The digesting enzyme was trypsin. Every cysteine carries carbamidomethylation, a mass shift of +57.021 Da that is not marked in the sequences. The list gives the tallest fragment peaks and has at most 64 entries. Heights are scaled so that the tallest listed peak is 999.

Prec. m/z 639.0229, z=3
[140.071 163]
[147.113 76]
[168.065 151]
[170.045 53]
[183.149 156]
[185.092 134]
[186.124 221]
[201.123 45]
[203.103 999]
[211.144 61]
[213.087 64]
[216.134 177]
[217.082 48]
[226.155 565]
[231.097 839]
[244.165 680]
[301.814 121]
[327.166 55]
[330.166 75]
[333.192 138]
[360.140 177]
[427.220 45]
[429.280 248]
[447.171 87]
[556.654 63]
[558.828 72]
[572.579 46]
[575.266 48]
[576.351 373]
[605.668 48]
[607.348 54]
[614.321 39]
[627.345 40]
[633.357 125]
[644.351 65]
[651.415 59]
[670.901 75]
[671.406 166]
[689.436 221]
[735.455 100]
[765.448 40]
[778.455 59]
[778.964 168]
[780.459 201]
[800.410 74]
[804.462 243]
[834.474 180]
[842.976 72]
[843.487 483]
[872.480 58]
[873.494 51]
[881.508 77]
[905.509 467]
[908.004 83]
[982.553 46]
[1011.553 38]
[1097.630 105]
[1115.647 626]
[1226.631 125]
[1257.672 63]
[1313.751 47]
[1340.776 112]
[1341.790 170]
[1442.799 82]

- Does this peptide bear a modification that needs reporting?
  No reportable modification.

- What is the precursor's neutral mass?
  The m/z less the proton mass (1.00728), all multiplied by 3, is 1914.047 Da.

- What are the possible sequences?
  - TEESKPKPITDLFGKPK (99%)

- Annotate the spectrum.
  147.113 [y1], 183.149 [internal PI-28], 186.124 [internal GK], 203.103 [a2], 211.144 [internal PI], 213.087 [b2-18], 216.134 [internal SK], 217.082 [internal ES], 226.155 [y2-18], 231.097 [b2], 244.165 [y2], 330.166 [internal ITD], 333.192 [internal FGK], 360.140 [b3], 427.220 [internal PITD], 429.280 [y4], 447.171 [b4], 575.266 [b5], 576.351 [y5], 670.901 [y12^2], 689.436 [y6], 778.455 [y14^2], 800.410 [b7], 804.462 [y7], 834.474 [y15-17^2], 842.976 [y15^2], 905.509 [y8], 1097.630 [y10-18], 1115.647 [y10], 1226.631 [b11]